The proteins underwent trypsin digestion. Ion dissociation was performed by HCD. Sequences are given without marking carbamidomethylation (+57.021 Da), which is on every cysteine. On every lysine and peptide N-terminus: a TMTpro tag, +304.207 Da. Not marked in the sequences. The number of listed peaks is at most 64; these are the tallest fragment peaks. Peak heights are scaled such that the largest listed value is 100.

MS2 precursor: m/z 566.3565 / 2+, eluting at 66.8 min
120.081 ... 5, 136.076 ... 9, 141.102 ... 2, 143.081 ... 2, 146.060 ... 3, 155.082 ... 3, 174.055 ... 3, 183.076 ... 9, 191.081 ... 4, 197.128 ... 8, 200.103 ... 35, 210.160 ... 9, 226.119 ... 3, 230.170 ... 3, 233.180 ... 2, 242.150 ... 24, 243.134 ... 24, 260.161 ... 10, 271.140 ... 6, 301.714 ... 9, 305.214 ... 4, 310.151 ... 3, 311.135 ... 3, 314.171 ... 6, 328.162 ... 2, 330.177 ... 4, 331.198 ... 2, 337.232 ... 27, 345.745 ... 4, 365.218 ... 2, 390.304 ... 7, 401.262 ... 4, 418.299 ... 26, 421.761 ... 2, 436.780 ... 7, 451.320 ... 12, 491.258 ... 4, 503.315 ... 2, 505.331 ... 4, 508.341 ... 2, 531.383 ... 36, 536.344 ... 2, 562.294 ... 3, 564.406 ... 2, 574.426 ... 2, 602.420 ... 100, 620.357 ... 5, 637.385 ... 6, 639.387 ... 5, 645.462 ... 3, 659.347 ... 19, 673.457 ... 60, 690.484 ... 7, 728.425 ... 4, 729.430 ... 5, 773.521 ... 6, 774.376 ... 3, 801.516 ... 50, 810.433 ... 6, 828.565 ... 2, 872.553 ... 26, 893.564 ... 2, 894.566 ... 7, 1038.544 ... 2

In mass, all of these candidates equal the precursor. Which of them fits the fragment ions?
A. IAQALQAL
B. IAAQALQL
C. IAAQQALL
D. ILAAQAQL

ILAAQAQL, candidate D. The b and y ion matches total 3 for A, 3 for B, 1 for C and 8 for D.

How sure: 99%
Fragment assignments:
- b3, 602.42
- b4, 673.46
- b5, 801.52
- b2, 531.38
- int(AQ), 200.10
- b6, 872.55
- b1, 418.30
- y2-H2O, 242.15
- y2-NH3, 243.13
- y2, 260.16
- a1, 390.30
- a5, 773.52
- y3-NH3, 314.17
- int(AAQ), 271.14
- cleaved tag, 305.21
- a4, 645.46
- int(AA), 143.08
- y3, 331.20
- a3, 574.43
- int(QAQ), 328.16